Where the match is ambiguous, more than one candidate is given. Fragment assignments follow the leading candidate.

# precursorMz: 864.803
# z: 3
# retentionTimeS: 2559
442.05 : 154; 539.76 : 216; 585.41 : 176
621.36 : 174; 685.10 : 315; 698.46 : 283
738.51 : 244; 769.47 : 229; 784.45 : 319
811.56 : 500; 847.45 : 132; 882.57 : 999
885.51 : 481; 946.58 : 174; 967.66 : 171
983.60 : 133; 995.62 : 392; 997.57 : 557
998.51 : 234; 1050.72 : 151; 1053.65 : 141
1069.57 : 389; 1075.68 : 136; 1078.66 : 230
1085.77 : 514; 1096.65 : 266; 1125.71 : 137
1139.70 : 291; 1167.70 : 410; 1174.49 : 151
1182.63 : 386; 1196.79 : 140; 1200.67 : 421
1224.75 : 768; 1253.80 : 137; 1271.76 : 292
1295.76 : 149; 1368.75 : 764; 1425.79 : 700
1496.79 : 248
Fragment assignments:
738.51 → y6
885.51 → y7 +F
1200.67 → y10 +DSL
1271.76 → y11 +A
1368.75 → y12 +P
685.10 → y12(2+)
1425.79 → y13 +G
1496.79 → y14 +A
585.41 → b5
698.46 → b6 +L
811.56 → b7 +I
882.57 → b8 +A
442.05 → b8(2+)
995.62 → b9 +L
1096.65 → b10 +T
1167.70 → b11 +A
1224.75 → b12 +G
1182.63 → y10-18
1078.66 → b10-18
967.66 → a9
1139.70 → a11
1085.77 → b21(2+) or y9
Top candidate: LAREDLIALTAGPADSLFSLDYLK
Certainty: secure
Competing matches: n/a
Molecular formula: C118H190N28O37
Explained intensity: 71%
Bonds covered: 12 of 23
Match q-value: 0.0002
Observed mass: 2591.387 Da

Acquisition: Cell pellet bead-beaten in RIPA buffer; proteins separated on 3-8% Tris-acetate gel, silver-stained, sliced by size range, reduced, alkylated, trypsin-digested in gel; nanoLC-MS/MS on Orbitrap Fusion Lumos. The protease here was trypsin. Analysis was carried out on Orbitrap Fusion Lumos. Fragment m/z values are accurate only to about 0.5.